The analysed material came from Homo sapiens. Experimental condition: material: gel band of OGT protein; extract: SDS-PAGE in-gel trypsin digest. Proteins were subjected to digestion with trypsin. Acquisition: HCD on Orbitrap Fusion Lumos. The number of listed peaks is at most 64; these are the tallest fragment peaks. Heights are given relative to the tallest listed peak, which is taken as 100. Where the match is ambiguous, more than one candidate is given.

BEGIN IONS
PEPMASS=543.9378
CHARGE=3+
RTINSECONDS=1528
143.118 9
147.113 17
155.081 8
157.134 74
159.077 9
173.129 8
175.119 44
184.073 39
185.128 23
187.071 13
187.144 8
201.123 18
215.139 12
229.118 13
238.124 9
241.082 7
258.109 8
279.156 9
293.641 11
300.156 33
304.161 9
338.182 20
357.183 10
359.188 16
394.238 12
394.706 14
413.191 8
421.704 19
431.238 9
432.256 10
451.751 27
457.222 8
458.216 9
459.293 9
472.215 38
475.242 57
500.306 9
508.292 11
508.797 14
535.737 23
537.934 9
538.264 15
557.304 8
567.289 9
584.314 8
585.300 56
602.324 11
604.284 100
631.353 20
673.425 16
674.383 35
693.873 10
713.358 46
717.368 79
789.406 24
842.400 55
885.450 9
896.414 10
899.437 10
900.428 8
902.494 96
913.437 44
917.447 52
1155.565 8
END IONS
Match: ERGQ[Deamidated]LQEAIEHYR [95%]
Modified residues: deamidation on Q4; Molecular formula: C69H108N22O24; Theoretical neutral mass: 1628.7907 Da; Matched intensity: 65%; Cleavages seen: 9 of 12; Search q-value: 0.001; Organism: Homo sapiens; Neutral mass: 1628.792 Da
Fragment annotation: 157.134 internal-AI-28, 159.077 internal-GQ[Deamidated]-28, 175.119 y1, 185.128 internal-AI, 187.071 internal-GQ[Deamidated], 238.124 y3^2, 258.109 internal-QE, 293.641 y4-18^2, 300.156 internal-GQ[Deamidated]L, 338.182 y2, 357.183 b6^2, 359.188 y5^2, 394.706 y6^2, 413.191 b7-17^2, 421.704 b7^2, 457.222 b8^2, 458.216 y3-17, 472.215 b4, 475.242 y3, 537.934 precursor-18^3, 538.264 precursor-17^3, 557.304 a5, 567.289 b5-18, 585.300 b5, 604.284 y4, 713.358 b6, 717.368 y5, 842.400 b7, 896.414 b8-17, 899.437 y7-18, 900.428 y7-17, 913.437 b8, 917.447 y7, 1155.565 b10